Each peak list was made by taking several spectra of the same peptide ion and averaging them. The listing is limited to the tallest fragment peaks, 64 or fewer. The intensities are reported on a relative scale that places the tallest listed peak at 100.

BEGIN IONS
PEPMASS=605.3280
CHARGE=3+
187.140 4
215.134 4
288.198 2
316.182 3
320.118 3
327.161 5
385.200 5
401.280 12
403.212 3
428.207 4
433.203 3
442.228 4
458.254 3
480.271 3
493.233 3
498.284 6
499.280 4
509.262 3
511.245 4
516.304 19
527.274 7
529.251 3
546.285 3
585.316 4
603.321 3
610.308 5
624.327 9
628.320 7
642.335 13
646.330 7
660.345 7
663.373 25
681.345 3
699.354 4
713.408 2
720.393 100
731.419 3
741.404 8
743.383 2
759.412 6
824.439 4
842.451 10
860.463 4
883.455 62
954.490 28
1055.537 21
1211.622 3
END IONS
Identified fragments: 187.140 (a2) | 215.134 (b2) | 288.198 (y2) | 316.182 (b3) | 320.118 (int(GFD)) | 385.200 (b4-18) | 401.280 (y3) | 403.212 (b4) | 433.203 (int(GFDL)) | 442.228 (y7^2) | 498.284 (b5-18) | 499.280 (y4-17) | 585.316 (b6-18) | 603.321 (b6) | 642.335 (b7-18) | 660.345 (b7) | 663.373 (y5) | 720.393 (y6) | 731.419 (a8) | 741.404 (b8-18) | 759.412 (b8) | 842.451 (b9-18) | 860.463 (b9) | 883.455 (y7) | 954.490 (y8) | 1055.537 (y9) | 1211.622 (y11)
ID: TLTSLSGVTAYGFDLIR
Estimated confidence: 99%
PTMs: none | Molecular formula: C82H132N20O26 | Calculated monoisotopic mass: 1812.9622 Da | Matched intensity: 78% | Residues the ladder does not order: T1-L2, L5-S6, F13-D14, I16-R17

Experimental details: Source organism: Zea mays. Fragmentation type: CID.